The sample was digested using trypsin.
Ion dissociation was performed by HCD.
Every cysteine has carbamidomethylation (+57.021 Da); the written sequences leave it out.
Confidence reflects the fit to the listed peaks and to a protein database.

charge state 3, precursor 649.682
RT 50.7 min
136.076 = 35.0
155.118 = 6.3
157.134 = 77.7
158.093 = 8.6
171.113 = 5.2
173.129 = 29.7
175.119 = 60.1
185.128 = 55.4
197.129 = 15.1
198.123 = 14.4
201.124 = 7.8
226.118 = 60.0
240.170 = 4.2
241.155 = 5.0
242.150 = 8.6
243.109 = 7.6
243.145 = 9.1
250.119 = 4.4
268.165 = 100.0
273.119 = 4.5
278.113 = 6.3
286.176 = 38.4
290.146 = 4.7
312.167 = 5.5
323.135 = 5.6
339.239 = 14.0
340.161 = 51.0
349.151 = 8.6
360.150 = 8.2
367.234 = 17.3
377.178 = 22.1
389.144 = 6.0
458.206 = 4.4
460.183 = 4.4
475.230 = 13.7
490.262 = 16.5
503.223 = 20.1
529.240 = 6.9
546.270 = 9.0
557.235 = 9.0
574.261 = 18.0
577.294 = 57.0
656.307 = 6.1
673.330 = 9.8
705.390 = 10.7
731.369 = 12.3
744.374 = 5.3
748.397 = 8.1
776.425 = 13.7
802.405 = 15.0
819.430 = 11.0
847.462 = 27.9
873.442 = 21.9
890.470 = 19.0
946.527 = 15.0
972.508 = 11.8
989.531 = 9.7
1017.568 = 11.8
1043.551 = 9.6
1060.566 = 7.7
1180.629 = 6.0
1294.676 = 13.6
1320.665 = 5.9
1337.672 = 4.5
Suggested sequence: ALTVPQNYAVAAK(+43.01)SLSDR [probable, 85%]
PTMs: carbamylation on K13
Molecular formula: C84H139N25O28
Share of listed intensity explained: 82%
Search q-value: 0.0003
Observed mass: 1946.024 Da
Order taken from the database: A1-L2, V4-Q6, N7-Y8
Matched peaks: b3-H2O = 268.17 | a2 = 157.13 | y1 = 175.12 | int. PQ = 226.12 | y5 = 577.29 | b2 = 185.13 | int. PQN = 340.16 | b3 = 286.18 | Imm-Y = 136.08 | int. TV-CO = 173.13 | y3 = 377.18 | y8-NH3 = 873.44 | int. PQNY = 503.22 | y8 = 890.47 | int. PQNYA = 574.26 | b4-H2O = 367.23 | y4 = 490.26 | int. VP = 197.13 | y7-NH3 = 802.41 | int. PQ-CO = 198.12 | y6-NH3 = 731.37 | y9-NH3 = 972.51 | y7 = 819.43 | int. PQNYAV = 673.33 | y9 = 989.53 | y10-NH3 = 1043.55 | int. AK(+43.01) = 243.15 | int. NYA = 349.15 | y1-NH3 = 158.09 | int. AVA = 242.15 | y3-NH3 = 360.15 | y6 = 748.40 | int. TV = 201.12 | y10 = 1060.57 | int. QN = 243.11 | int. NY = 278.11 | y12-NH3 = 1320.67 | int. AV = 171.11 | y2 = 290.15 | y12 = 1337.67 | y2-NH3 = 273.12 | int. NY-CO = 250.12